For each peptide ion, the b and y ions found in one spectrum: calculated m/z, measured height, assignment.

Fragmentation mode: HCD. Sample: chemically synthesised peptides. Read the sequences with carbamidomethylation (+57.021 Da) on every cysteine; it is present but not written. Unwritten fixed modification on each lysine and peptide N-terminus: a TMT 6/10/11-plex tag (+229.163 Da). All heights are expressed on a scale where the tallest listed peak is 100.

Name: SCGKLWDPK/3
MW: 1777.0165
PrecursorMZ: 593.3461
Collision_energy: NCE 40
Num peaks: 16
317.202 9 b1+
376.276 13 y1+
446.260 7 b4++
473.328 100 y2+
477.233 3 b2+
502.802 6 b5++
534.254 2 b3+
588.355 3 y3+
595.841 4 b6++
653.355 41 b7++
731.418 1 y8++
774.435 3 y4+
887.519 2 y5+
891.512 2 b4+
1004.596 2 b5+
1305.703 5 b7+

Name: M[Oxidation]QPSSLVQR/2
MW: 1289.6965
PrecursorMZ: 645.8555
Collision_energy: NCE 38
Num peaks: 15
175.119 100 y1+
303.178 13 y2+
377.206 25 b1+
393.727 2 y7++
402.246 9 y3+
505.264 19 b2+
515.330 9 y4+
602.362 14 y5+
689.394 7 y6+
776.381 10 b5+
786.447 74 y7+
889.465 10 b6+
914.505 22 y8+
988.534 5 b7+
1116.592 2 b8+

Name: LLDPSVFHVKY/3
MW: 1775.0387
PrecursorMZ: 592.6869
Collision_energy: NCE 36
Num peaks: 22
343.254 8 b1+
388.237 19 y4++
456.338 9 b2+
461.771 6 y5++
511.305 2 y6++
539.339 72 y2+
554.821 2 y7++
569.827 8 b8++
571.365 100 b3+
603.348 17 y8++
619.361 2 b9++
638.407 62 y3+
668.418 3 b4+
755.450 41 b5+
775.466 37 y4+
854.518 39 b6+
922.535 18 y5+
1001.587 38 b7+
1021.603 2 y6+
1108.635 1 y7+
1138.646 1 b8+
1205.688 2 y8+

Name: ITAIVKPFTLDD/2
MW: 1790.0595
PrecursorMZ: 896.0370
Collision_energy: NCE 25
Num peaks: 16
343.254 15 b1+
444.302 5 b2+
515.339 13 b3+
542.878 31 b6++
628.423 17 b4+
664.939 12 b8++
707.325 23 y6+
715.463 16 b9++
727.492 15 b5+
772.005 24 b10++
829.518 100 b11++
1064.583 14 y7+
1084.749 21 b6+
1163.651 10 y8+
1276.735 7 y9+
1448.820 15 y11+

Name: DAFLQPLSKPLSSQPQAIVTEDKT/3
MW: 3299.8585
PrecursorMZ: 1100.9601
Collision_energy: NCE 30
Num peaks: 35
345.197 5 b1+
416.234 4 b2+
477.323 13 y2+
563.303 8 b3+
592.350 3 y3+
665.874 4 y10++
676.387 8 b4+
721.393 3 y4+
729.940 17 b9++
804.445 18 b5+
822.441 7 y5+
835.008 5 b11++
878.524 4 b12++
921.509 7 y6+
922.040 5 b13++
986.069 19 b14++
1014.582 2 b7+
1034.593 4 y7+
1098.625 3 b16++
1100.633 18 y16++
1101.614 100 b8+
1105.630 3 y8+
1134.144 5 b17++
1144.149 2 y17++
1190.686 4 b18++
1240.220 3 b19++
1249.218 12 y19++
1313.247 2 y20++
1330.742 11 y10+
1369.789 1 y21++
1412.778 2 b22++
1458.872 2 b9+
1478.842 1 y23++
1545.832 1 y12+
1843.001 2 y15+

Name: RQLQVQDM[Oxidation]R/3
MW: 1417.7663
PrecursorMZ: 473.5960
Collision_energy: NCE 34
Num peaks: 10
175.119 3 y1+
257.669 1 b2++
314.211 1 b3++
322.154 18 y2+
378.240 4 b4++
427.774 3 b5++
491.803 5 b6++
549.317 100 b7++
565.240 2 y4+
664.308 1 y5+

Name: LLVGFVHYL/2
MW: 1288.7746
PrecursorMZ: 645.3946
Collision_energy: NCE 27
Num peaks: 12
295.165 8 y2+
343.254 3 b1+
432.224 23 y3+
456.338 6 b2+
498.316 100 b7++
531.293 3 y4+
555.407 3 b3+
579.847 43 b8++
612.428 4 b4+
759.497 19 b5+
858.565 47 b6+
995.624 6 b7+

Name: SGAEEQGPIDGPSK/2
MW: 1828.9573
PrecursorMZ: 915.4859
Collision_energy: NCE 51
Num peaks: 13
317.202 63 b1+
374.224 100 b2+
376.276 42 y1+
445.261 94 b3+
463.308 12 y2+
560.361 17 y3+
574.303 99 b4+
617.382 46 y4+
703.346 44 b5+
732.409 6 y5+
831.405 18 b6+
888.426 12 b7+
942.546 1 y7+

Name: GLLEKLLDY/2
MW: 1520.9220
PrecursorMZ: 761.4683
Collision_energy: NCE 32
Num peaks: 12
287.192 2 b1+
400.276 5 b2+
500.334 9 b5++
513.360 4 b3+
556.876 17 b6++
613.418 26 b7++
642.402 6 b4+
670.931 100 b8++
880.534 5 y5+
1009.577 4 y6+
1122.661 5 y7+
1235.745 1 y8+